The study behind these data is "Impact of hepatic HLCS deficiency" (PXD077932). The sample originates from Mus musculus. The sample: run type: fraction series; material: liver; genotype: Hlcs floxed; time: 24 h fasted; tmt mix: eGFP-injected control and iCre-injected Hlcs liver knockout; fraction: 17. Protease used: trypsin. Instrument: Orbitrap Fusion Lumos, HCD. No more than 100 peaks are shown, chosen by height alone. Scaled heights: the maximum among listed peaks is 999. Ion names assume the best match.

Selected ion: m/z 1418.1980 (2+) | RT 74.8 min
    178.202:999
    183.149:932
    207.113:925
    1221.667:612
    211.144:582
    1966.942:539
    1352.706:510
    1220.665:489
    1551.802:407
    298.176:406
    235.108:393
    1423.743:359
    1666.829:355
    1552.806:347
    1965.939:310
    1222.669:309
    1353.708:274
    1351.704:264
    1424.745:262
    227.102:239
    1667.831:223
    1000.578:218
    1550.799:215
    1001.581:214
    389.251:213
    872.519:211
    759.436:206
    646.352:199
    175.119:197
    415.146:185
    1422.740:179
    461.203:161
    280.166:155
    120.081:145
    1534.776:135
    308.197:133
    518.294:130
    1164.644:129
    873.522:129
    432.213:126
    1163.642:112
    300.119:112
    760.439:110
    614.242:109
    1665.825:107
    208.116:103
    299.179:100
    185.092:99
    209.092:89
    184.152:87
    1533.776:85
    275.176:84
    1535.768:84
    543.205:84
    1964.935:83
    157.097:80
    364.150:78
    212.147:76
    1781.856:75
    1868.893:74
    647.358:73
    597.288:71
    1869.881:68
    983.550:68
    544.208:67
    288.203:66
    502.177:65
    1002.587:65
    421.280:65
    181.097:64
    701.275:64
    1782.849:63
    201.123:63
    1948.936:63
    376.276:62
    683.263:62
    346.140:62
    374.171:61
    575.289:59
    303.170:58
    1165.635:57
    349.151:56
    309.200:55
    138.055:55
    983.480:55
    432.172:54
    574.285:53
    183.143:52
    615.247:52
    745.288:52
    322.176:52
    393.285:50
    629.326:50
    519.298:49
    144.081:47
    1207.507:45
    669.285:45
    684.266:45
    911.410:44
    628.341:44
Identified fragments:
F immonium	120.081
y1	175.119
a2	207.113
a2 isotope	208.116
b2	235.108
internal-PIS-H2O	280.166
y2	288.203
internal-PIS	298.176
internal-PIS isotope	299.179
internal-PSD	300.119
internal-PLP	308.197
internal-PLP isotope	309.200
b3-H2O	346.140
internal-GYQ	349.151
b3	364.150
internal-FEP	374.171
y3	389.251
internal-PSDD	415.146
internal-PLPI	421.280
b4	461.203
y4	518.294
y4 isotope	519.298
internal-PSDDQ	543.205
b5	574.285
internal-PISPSD	597.288
internal-PSDDQA	614.242
internal-PSDDQA isotope	615.247
y5-H2O	628.341
y5-NH3	629.326
y5	646.352
y5 isotope	647.358
y6	759.436
y6 isotope	760.439
y7	872.519
y7 isotope	873.522
y8-NH3	983.550
y8	1000.578
y8 isotope	1001.581
y8 2nd isotope	1002.587
y9	1163.642
y9 isotope	1164.644
y10	1220.665
y10 isotope	1221.667
y10 2nd isotope	1222.669
y11	1351.704
y12	1422.740
y13-NH3	1533.776
y13-NH3 isotope	1534.776
y13-NH3 2nd isotope	1535.768
y13	1550.799
y14	1665.825
y17	1964.935
Best candidate: SFEPLPISPSDDQAMGYQLLQETIR
Estimated probability: 0.99
Mods: none | Theoretical neutral mass: 2834.3797 Da | Intensity explained: 50% | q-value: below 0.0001